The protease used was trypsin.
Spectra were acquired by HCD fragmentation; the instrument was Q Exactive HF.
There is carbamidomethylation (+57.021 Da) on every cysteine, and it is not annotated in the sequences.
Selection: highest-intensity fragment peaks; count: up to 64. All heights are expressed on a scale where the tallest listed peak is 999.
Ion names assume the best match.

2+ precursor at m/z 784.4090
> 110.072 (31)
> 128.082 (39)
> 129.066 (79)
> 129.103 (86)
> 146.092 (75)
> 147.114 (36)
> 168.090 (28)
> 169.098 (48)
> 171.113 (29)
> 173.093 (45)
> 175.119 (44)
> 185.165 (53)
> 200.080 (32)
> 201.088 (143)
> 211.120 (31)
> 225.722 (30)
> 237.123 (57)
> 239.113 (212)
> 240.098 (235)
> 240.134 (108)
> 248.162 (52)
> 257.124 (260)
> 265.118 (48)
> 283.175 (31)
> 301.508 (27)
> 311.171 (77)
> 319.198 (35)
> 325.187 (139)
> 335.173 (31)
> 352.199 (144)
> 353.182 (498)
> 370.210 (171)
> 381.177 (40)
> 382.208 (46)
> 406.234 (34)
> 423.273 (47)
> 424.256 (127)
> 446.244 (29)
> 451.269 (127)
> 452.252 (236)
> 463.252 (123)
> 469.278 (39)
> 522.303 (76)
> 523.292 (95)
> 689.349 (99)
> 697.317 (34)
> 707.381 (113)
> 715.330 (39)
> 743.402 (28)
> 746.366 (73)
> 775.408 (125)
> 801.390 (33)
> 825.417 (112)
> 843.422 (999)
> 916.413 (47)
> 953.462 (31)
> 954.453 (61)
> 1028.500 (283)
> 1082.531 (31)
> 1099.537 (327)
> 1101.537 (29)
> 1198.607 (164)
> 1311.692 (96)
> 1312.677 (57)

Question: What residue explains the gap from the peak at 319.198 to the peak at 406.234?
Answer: The spacing of 87.036 matches serine (S), whose residue mass is 87.032.

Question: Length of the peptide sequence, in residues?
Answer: 16 residues.

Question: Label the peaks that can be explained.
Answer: 147.114 (y1) | 248.162 (y2) | 319.198 (y3) | 406.234 (y4) | 463.252 (y5) | 689.349 (y7) | 746.366 (y8) | 843.422 (y9) | 1028.500 (y11) | 1099.537 (y12) | 1198.607 (y13) | 1311.692 (y14) | 257.124 (b2) | 370.210 (b3) | 469.278 (b4) | 129.103 (y1-H2O) | 825.417 (y9-H2O) | 953.462 (y10-H2O) | 954.453 (y10-NH3) | 239.113 (b2-H2O) | 240.098 (b2-NH3) | 352.199 (b3-H2O) | 353.182 (b3-NH3) | 451.269 (b4-H2O) | 452.252 (b4-NH3) | 522.303 (b5-H2O) | 523.292 (b5-NH3) | 707.381 (b7-H2O) | 775.408 (parent-H2O 2+) | 129.066 (internal AG) | 171.113 (internal VA) | 173.093 (internal AT) | 381.177 (internal PGPE)

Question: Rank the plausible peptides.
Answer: QQLVAGQPGPEGSATK
Reliability: confident
Runners-up: none